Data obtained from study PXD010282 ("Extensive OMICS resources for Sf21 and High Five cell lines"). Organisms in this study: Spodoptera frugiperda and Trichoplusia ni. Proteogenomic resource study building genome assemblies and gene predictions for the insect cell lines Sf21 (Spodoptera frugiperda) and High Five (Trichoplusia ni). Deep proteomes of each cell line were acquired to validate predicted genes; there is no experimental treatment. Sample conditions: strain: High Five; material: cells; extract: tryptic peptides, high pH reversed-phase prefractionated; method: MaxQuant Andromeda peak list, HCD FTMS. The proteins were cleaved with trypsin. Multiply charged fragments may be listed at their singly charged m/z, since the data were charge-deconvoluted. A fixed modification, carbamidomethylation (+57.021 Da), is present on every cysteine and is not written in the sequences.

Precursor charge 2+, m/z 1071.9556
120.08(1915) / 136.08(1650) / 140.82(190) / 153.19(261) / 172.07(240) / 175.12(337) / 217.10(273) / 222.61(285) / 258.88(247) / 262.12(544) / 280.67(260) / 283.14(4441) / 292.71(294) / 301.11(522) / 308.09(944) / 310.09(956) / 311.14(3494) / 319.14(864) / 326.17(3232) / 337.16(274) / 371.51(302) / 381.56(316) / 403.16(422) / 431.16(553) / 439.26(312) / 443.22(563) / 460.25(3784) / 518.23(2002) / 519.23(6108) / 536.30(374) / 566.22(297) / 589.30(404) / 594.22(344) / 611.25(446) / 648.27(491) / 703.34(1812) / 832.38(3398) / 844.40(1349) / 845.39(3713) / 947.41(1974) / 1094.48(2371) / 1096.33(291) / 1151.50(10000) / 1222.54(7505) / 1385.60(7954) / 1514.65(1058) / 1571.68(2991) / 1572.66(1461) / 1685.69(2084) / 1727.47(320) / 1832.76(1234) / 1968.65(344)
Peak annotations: 175.12 y1 +R; 460.25 y4 +PTS; 589.30 y5 +E; 703.34 y6 +N; 832.38 y7 +E; 947.41 y8 +D; 1094.48 y9 +F; 1151.50 y10 +G; 1222.54 y11 +A; 1385.60 y12 +Y; 1514.65 y13 +E; 1571.68 y14 +G; 1685.69 y15 +N; 1832.76 y16 +F; 311.14 b2 +FY; 443.22 y4-NH3; 611.25 b5-H2O; 283.14 a2; 172.07 int NG; 262.12 int FN; 301.11 int NGE; 319.14 int FNG; 120.08 F immonium; 136.08 Y immonium
Suggested sequence: FYFNGEYAGFDENEPTSR
Chance of being right: 99%
Alternatives: none close
Modified residues: none
Molecular formula: C97H127N23O33
Calculated mass: 2141.8967 Da
Error: -0.0 ppm
Explained intensity: 70%
Neutral mass: 2141.897 Da
Residues whose order the peaks leave open: F1-Y2, P15-S17